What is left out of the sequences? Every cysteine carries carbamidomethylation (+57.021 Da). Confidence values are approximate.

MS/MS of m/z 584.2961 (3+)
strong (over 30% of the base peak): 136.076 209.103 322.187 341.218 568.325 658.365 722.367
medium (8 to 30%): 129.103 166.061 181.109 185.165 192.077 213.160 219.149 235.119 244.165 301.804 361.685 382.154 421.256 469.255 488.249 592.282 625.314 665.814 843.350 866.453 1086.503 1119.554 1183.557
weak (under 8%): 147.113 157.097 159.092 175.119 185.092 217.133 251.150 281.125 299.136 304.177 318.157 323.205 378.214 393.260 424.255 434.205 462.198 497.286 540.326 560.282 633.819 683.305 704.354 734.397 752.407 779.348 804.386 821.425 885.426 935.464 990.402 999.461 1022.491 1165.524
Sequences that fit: {"AHLVFPSNYPHM(ox)PPK": "99%"}
Mods: oxidation on M12; Calculated monoisotopic mass: 1749.8661 Da; Mass error: +0.2 ppm; Share of listed intensity explained: 84%; Cleavages seen: 13 of 14; From protein: Ubiquitin-conjugating enzyme E2 2 (SMACR_00799, A0A8S8ZYS3); Residues: 60-74; Observed mass: 1749.866 Da; Residues the ladder does not order: A1-H2
What each peak is: y1-H2O (129.103) | immonium Y (136.076) | y1 (147.113) | PS-CO internal (157.097) | a2 (181.109) | PS internal (185.092) | LV-CO internal (185.165) | b2 (209.103) | LV internal (213.160) | PH internal (235.119) | y2 (244.165) | HL internal (251.150) | PSN-H2O internal (281.125) | PSN internal (299.136) | b3-H2O (304.177) | b3 (322.187) | y3-H2O (323.205) | y3 (341.218) | y6++ (361.685) | PHM(ox) internal (382.154) | a4 (393.260) | b4 (421.256) | y4-CH4SO (424.255) | PSNY internal (462.198) | y4 (488.249) | HLVF internal (497.286) | a5 (540.326) | y10-CH4SO++ (560.282) | b5 (568.325) | y10++ (592.282) | y5 (625.314) | y11-CH4SO++ (633.819) | y6-CH4SO (658.365) | y11++ (665.814) | y6 (722.367) | b7-H2O (734.397) | b7 (752.407) | y7-CH4SO (821.425) | b8 (866.453) | y7 (885.426) | y8 (999.461) | y9 (1086.503) | y10-CH4SO (1119.554) | y10 (1183.557)

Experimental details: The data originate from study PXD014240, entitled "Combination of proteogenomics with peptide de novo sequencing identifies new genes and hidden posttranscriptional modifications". The analysed material came from Sordaria macrospora. Recorded for this sample: strain: R19027 (wild type); genotype: wild type; genome: PRJNA391581; material: mycelium; time: 7 days; medium: BMM liquid medium; method: trypsin digestion, pH 8. Digestion of the proteins employed trypsin.